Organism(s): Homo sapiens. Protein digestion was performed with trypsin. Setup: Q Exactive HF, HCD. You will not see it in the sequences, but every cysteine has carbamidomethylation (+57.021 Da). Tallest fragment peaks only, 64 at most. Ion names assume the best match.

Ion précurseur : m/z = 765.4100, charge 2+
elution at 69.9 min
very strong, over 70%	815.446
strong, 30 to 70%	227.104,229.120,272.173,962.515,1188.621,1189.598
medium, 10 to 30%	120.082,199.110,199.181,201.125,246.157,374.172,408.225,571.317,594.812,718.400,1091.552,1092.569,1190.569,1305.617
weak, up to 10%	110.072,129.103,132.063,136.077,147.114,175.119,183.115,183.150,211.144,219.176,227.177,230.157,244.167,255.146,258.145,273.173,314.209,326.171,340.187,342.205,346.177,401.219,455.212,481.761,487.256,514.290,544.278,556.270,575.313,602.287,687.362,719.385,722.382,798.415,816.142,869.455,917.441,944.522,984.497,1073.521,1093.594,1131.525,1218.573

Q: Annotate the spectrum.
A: y(7) 815.446 | y(10) 1188.621 | internal PE 227.104 | y(8) 962.515 | b(2) 229.120 | y(2) 272.173 | internal PEF 374.172 | y(10)^2 594.812 | y(9) 1091.552 | imm F 120.082 | internal PE-CO 199.110 | a(2) 201.125 | y(6) 718.400 | y(5) 571.317 | y(7)^2 408.225 | y(8)^2 481.761 | y(1) 175.119 | b(3) 342.205 | internal LP 211.144 | internal LPE 340.187 | internal LP-CO 183.150 | y(3) 401.219 | internal PFGLE 544.278 | internal DLP 326.171 | internal LPEF 487.256 | y(7)-NH3 798.415 | a(3) 314.209 | y(4) 514.290 | y(8)-H2O 944.522 | y(2)-NH3 255.146

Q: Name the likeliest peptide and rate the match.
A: IDLPEFPFGLEPR - near certain